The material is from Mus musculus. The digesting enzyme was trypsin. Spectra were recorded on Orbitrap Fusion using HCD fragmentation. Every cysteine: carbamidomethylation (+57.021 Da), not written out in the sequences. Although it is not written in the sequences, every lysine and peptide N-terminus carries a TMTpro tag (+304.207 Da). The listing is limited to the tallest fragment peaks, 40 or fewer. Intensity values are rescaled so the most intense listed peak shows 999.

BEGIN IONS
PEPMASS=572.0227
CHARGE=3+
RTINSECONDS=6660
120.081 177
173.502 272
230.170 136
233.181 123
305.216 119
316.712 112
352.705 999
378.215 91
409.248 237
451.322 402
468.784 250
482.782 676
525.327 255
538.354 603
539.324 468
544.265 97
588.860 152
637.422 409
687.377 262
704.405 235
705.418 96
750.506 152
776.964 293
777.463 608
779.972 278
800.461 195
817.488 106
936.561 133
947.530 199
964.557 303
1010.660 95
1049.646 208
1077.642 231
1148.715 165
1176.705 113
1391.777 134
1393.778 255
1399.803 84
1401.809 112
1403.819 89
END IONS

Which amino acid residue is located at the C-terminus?
Lysine, K.

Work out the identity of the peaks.
451.322 = y1 | 538.354 = y2 | 637.422 = y3 | 750.506 = y4 | 1010.660 = y6 | 704.405 = b3 | 352.705 = b3^2 | 817.488 = b4 | 409.248 = b4^2 | 964.557 = b5 | 482.782 = b5^2 | 1077.642 = b6 | 539.324 = b6^2 | 1176.705 = b7 | 588.860 = b7^2 | 687.377 = b3-NH3 | 800.461 = b4-NH3 | 947.530 = b5-NH3 | 936.561 = a5 | 1049.646 = a6 | 1148.715 = a7 | 120.081 = F immonium | 305.216 = tag ion

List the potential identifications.
RQDLFIVSK
P(correct): 0.99

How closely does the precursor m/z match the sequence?
The mass error is +1.7 ppm, as the calculated m/z is 572.0218.

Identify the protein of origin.
Aldo-keto reductase family 1 member B1 (Akr1b1, P45376), residues 70 to 78.

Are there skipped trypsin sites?
The missed-cleavage count is 1, with no cut after R1.